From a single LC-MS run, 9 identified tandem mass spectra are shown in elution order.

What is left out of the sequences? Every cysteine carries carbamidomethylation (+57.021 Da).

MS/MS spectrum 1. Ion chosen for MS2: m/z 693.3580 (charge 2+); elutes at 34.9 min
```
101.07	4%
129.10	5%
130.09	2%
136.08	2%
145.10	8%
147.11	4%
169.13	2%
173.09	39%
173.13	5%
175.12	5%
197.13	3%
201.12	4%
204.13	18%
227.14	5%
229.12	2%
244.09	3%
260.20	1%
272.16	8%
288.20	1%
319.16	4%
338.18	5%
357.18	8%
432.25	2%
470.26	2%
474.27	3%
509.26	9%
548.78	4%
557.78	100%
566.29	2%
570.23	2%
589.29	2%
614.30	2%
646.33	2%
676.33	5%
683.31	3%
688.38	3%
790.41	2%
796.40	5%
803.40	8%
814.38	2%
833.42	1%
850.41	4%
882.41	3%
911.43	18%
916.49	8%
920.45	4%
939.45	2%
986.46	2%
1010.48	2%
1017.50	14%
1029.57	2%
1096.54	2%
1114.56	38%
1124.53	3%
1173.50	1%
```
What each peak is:
immonium Q	101.07
y1-H2O+	129.10
y1-NH3+	130.09
a2+	145.10
y1+	147.11
VP-CO internal	169.13
b2+	173.09
VP internal	197.13
LD-CO internal	201.12
y2+	204.13
LD internal	229.12
b3+	272.16
y3+	319.16
QILD internal	470.26
y9++	509.26
y10-H2O++	548.78
y10++	557.78
PPSCQ internal	570.23
PPSCQI internal	683.31
y7+	833.42
y8+	920.45
y9+	1017.50
y10-H2O+	1096.54
y10+	1114.56
Rank 1: TAVPPSCQILDGK
How sure: 0.99
Could also be: nothing close
Modifications: only the fixed ones
Elemental formula: C59H100N16O20S
Calculated monoisotopic mass: 1384.7021 Da
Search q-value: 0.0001

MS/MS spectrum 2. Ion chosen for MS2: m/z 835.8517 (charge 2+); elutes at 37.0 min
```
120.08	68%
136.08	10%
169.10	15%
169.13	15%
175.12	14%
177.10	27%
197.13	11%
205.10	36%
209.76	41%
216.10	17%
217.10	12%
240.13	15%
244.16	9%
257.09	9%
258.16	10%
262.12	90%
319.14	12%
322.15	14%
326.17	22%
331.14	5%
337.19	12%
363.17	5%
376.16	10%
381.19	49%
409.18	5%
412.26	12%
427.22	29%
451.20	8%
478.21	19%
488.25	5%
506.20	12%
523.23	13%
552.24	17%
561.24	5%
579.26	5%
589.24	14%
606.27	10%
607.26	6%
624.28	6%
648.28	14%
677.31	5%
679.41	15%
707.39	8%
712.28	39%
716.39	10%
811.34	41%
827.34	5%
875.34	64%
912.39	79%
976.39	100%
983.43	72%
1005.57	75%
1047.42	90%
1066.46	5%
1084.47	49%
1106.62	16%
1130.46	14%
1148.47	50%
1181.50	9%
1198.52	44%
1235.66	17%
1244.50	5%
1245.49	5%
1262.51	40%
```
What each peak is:
immonium F	120.08
immonium Y	136.08
y1+	175.12
a2+	177.10
b2+	205.10
NT internal	216.10
y2-CH4SO+	258.16
b3+	262.12
GFN internal	319.14
y2+	322.15
FNT internal	363.17
GGFN internal	376.16
a4+	381.19
b4+	409.18
y3+	451.20
y4-CH4SO+	488.25
b5-NH3+	506.20
b5+	523.23
y4+	552.24
b6-H2O+	606.27
b6-NH3+	607.26
b6+	624.28
y5-CH4SO+	648.28
b7-H2O+	677.31
y5+	712.28
y6-CH4SO+	811.34
p-NH3++	827.34
y6+	875.34
y7-CH4SO+	912.39
y7+	976.39
y8-CH4SO+	983.43
y8+	1047.42
y9-CH4SO+	1084.47
y9-H2O+	1130.46
y9+	1148.47
y10-CH4SO+	1198.52
y10-H2O+	1244.50
y10-NH3+	1245.49
y10+	1262.51
Rank 1: FGGFNTATYCTEM[Oxidation]R
How sure: 0.99
Could also be: nothing close
Modifications: oxidation on M13
Elemental formula: C71H103N19O24S2
Calculated monoisotopic mass: 1669.6865 Da
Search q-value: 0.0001

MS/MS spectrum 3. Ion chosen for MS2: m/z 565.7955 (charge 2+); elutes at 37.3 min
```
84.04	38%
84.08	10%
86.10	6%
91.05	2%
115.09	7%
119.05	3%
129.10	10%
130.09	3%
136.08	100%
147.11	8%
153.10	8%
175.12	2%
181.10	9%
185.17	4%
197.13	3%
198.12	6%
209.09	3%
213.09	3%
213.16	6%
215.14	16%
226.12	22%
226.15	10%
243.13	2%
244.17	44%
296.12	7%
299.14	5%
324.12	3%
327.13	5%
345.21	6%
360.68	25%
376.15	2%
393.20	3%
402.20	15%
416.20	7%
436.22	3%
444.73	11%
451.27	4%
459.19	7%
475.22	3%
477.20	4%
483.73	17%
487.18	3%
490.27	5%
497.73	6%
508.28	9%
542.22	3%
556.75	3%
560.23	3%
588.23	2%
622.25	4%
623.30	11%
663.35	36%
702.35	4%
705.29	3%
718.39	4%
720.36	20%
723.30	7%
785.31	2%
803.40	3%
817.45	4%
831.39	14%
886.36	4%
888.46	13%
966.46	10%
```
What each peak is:
immonium E-H2O	84.04
immonium L/I	86.10
immonium Y	136.08
y1+	175.12
a2+	215.14
b2+	243.13
PDY internal	376.15
y7-NH3++	436.22
y7++	444.73
y3+	451.27
y5+	663.35
y7+	888.46
Rank 1: EIPQPDYLR
How sure: 0.90
Could also be: nothing close
Modifications: none
Elemental formula: C51H79N13O16
Calculated monoisotopic mass: 1129.5768 Da
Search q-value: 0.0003

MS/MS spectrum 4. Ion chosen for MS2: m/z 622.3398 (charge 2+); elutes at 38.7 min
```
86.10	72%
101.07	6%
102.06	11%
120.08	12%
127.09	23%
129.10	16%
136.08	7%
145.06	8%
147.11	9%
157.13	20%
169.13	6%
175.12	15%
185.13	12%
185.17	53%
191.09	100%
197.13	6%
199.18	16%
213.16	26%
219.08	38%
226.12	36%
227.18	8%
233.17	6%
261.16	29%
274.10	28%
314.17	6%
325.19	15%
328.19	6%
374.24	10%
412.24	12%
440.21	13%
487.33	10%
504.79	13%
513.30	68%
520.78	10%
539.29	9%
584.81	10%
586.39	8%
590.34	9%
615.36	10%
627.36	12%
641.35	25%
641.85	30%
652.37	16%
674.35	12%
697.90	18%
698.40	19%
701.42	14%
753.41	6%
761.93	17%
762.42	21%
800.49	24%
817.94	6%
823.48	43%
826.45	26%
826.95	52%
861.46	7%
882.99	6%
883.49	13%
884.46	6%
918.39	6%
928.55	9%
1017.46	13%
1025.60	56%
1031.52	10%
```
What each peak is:
immonium L/I	86.10
immonium Q	101.07
y1-H2O+	129.10
y1+	147.11
a2+	191.09
b2+	219.08
y2+	261.16
VDV internal	314.17
PQV internal	325.19
DVL internal	328.19
y3+	374.24
PQVD internal	440.21
y4+	487.33
y9-NH3++	504.79
y9++	513.30
PQVDV internal	539.29
y5+	586.39
p-CH4SO++	590.34
PQVDVL internal	652.37
y6+	701.42
y7+	800.49
y8+	928.55
y9+	1025.60
Rank 1: M[Oxidation]APQVDVLINK
How sure: 0.99
Could also be: nothing close
Modifications: oxidation on M1
Elemental formula: C54H94N14O17S
Calculated monoisotopic mass: 1242.6642 Da
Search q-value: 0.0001

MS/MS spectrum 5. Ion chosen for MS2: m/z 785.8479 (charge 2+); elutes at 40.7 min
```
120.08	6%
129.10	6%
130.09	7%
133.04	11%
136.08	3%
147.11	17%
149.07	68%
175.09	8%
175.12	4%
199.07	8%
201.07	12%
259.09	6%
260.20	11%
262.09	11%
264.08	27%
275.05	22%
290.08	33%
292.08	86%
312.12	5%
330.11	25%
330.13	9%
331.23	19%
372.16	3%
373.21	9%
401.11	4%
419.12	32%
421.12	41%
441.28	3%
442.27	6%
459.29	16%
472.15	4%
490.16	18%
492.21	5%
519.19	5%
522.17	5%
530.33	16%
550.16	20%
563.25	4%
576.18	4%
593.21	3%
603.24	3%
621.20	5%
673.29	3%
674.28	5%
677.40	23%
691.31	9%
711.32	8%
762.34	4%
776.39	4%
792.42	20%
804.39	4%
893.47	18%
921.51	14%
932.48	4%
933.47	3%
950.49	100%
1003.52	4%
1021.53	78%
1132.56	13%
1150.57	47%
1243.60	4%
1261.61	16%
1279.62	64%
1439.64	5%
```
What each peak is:
immonium F	120.08
y1-H2O+	129.10
y1-NH3+	130.09
immonium C(cam)	133.04
y1+	147.11
EE internal	259.09
y2+	260.20
CE-CO internal	262.09
a2+	264.08
CE internal	290.08
b2+	292.08
EEA-H2O internal	312.12
EEA internal	330.13
y3+	331.23
CEE-H2O internal	401.11
CEE internal	419.12
b3+	421.12
y4-H2O+	441.28
y4-NH3+	442.27
y4+	459.29
CEEA internal	490.16
a4+	522.17
y5+	530.33
b4+	550.16
a5+	593.21
b5+	621.20
y6+	677.40
y13-H2O++	711.32
y7+	792.42
y8+	893.47
y9-H2O+	932.48
y9-NH3+	933.47
y9+	950.49
y10-H2O+	1003.52
y10+	1021.53
y11-H2O+	1132.56
y11+	1150.57
y12-H2O+	1261.61
y12+	1279.62
y13+	1439.64
Rank 1: MCEEAGTDFAQALK
How sure: 0.99
Could also be: nothing close
Modifications: only the fixed ones
Elemental formula: C65H103N17O24S2
Calculated monoisotopic mass: 1569.6803 Da
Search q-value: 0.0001

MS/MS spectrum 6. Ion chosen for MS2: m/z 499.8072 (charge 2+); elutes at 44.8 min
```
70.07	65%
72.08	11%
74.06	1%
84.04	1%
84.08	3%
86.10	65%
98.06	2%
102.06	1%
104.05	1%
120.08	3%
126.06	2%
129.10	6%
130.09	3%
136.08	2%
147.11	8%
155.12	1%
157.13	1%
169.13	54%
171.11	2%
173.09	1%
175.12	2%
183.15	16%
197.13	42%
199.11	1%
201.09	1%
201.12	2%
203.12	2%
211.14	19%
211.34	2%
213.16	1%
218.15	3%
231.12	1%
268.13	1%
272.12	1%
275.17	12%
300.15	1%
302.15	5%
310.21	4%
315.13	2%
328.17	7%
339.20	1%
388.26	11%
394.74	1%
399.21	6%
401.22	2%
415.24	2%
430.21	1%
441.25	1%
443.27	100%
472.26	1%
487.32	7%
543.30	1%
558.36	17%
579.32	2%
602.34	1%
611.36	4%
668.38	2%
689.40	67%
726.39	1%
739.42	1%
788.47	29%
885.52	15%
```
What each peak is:
immonium P	70.07
immonium V	72.08
immonium K-NH3	84.08
immonium L/I	86.10
immonium M	104.05
y1-H2O+	129.10
y1-NH3+	130.09
y1+	147.11
PV-CO internal	169.13
AV internal	171.11
a2+	183.15
PV internal	197.13
y2-NH3+	201.12
VM-CO internal	203.12
b2+	211.14
VI internal	213.16
y2+	218.15
VM internal	231.12
y3+	275.17
VMA internal	302.15
b3+	310.21
PVM internal	328.17
y4+	388.26
y8++	394.74
PVMA internal	399.21
VMAV internal	401.22
MAVI internal	415.24
b4+	441.25
y9++	443.27
y5+	487.32
y6+	558.36
b6+	611.36
y7+	689.40
y8+	788.47
y9+	885.52
Rank 1: IPVMAVIGAK
How sure: 0.99
Could also be: nothing close
Modifications: none
Elemental formula: C46H83N11O11S
Calculated monoisotopic mass: 997.5994 Da
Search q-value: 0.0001

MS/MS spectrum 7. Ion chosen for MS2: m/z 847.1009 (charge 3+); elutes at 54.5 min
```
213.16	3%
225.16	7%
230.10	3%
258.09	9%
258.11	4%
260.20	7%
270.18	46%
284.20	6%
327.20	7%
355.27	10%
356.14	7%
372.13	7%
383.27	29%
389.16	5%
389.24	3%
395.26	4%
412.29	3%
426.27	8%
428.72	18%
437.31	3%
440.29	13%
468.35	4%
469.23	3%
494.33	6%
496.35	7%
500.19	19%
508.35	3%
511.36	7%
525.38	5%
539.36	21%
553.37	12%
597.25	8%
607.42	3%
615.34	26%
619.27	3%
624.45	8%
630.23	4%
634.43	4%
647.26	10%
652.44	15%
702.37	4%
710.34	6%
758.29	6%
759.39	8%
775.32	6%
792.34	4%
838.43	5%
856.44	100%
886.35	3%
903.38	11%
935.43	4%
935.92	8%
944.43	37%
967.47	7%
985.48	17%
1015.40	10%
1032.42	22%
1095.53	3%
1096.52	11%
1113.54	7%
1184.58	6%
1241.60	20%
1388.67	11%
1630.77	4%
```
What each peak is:
LV internal	213.16
PC-CO internal	230.10
PC internal	258.09
QE internal	258.11
y2+	260.20
b3+	270.18
IIG internal	284.20
a4+	355.27
PEE internal	356.14
PCN internal	372.13
b4+	383.27
y3+	389.24
y8++	428.72
a5+	468.35
PEEI internal	469.23
b5+	496.35
PCNQ internal	500.19
a6+	525.38
b6+	553.37
PGSPEE internal	597.25
y5+	615.34
a7+	624.45
b7-H2O+	634.43
PCNQF internal	647.26
b7+	652.44
y6+	702.37
y7+	759.39
y8-H2O+	838.43
y8+	856.44
y17-H2O++	935.43
y17-NH3++	935.92
y17++	944.43
y9-H2O+	967.47
y9+	985.48
y10-H2O+	1095.53
y10-NH3+	1096.52
y10+	1113.54
y11+	1184.58
y12+	1241.60
y13+	1388.67
y15+	1630.77
Rank 1: GLVIIGVPCNQFGAQEPGSPEEIK
How sure: 0.99
Could also be: nothing close
Modifications: only the fixed ones
Elemental formula: C112H179N29O36S
Calculated monoisotopic mass: 2538.2788 Da
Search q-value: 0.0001

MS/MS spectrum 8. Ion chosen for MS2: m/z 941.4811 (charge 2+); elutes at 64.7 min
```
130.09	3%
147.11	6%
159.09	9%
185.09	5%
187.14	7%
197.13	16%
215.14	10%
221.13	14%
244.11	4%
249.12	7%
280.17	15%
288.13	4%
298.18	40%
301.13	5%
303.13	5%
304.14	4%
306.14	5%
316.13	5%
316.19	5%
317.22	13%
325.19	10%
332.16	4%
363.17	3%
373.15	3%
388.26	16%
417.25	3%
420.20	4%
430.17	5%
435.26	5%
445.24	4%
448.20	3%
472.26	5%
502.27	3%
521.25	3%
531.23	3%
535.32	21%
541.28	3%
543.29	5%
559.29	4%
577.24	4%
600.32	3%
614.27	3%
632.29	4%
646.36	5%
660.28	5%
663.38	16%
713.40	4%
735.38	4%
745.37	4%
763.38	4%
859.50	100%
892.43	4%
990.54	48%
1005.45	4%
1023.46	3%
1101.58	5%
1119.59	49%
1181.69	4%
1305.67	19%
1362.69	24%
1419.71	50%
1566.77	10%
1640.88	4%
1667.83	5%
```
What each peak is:
y1-NH3+	130.09
y1+	147.11
immonium W	159.09
a2+	187.14
b2-H2O+	197.13
b2+	215.14
TF-CO internal	221.13
GW internal	244.11
TF internal	249.12
WE-CO internal	288.13
b3-H2O+	298.18
GGW internal	301.13
TFG internal	306.14
WE internal	316.13
b3+	316.19
y3+	317.22
PVQ internal	325.19
TFGG internal	363.17
GWE internal	373.15
y4+	388.26
GGWE internal	430.17
b4-H2O+	445.24
FGGW internal	448.20
PVQF internal	472.26
b5-H2O+	502.27
y5+	535.32
PVQFA internal	543.29
b6-H2O+	559.29
PVQFAG internal	600.32
y6-NH3+	646.36
y6+	663.38
a7+	735.38
b7-H2O+	745.37
b7+	763.38
y8+	859.50
b8+	892.43
y9+	990.54
b9-H2O+	1005.45
b9+	1023.46
y10-H2O+	1101.58
y10+	1119.59
y11+	1305.67
y12+	1362.69
y13+	1419.71
y14+	1566.77
y15+	1667.83
Rank 1: LTTFGGWEMPVQFAGLK
How sure: 0.99
Could also be: nothing close
Modifications: none
Elemental formula: C89H132N20O23S
Calculated monoisotopic mass: 1880.9495 Da
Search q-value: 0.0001

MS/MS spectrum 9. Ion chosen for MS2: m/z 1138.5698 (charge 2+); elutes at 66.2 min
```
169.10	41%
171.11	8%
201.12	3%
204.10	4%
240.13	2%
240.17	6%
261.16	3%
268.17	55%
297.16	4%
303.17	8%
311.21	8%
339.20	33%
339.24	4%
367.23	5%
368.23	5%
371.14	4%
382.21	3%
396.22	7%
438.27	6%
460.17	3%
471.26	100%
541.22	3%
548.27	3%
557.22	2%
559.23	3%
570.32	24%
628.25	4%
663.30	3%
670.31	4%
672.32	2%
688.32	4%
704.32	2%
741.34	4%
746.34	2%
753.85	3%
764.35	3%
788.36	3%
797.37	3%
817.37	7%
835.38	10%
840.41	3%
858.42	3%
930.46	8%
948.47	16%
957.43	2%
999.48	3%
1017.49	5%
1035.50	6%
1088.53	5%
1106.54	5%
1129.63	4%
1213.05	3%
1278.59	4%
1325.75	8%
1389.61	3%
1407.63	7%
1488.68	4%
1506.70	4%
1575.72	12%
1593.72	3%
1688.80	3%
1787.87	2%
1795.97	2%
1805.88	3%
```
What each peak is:
PA internal	169.10
AV internal	171.11
LS internal	201.12
y3+	204.10
b2+	261.16
VPA internal	268.17
y4+	303.17
PAVA internal	339.20
VPAV internal	367.23
PAVAG internal	396.22
y6+	471.26
b5+	548.27
y7+	570.32
b6+	663.30
b7-H2O+	746.34
b7+	764.35
b8-H2O+	817.37
b8+	835.38
b9-H2O+	930.46
b9+	948.47
b10-H2O+	1017.49
b10+	1035.50
b11-H2O+	1088.53
b11+	1106.54
b13+	1278.59
b14-H2O+	1389.61
b14+	1407.63
b15-H2O+	1488.68
b15+	1506.70
b16-H2O+	1575.72
b16+	1593.72
b17-H2O+	1688.80
b18-H2O+	1787.87
b18+	1805.88
Rank 1: FLEGTDTALSAGDEVSIVPAVAGG
How sure: 0.99
Could also be: nothing close
Modifications: none
Elemental formula: C99H158N24O37
Calculated monoisotopic mass: 2275.1220 Da
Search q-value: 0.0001

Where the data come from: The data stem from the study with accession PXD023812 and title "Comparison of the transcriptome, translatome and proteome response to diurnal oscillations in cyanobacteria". The sample was obtained from Synechocystis sp. PCC 6803 substr. GT-I. Recorded for this sample: strain: PCC 6803 substrain GT-I; material: cells; medium: BG-11; setting: turbidostat photobioreactor, artificial day-night light regime, 7% CO2. Protease: trypsin. How were the spectra acquired? On Q Exactive HF, using HCD.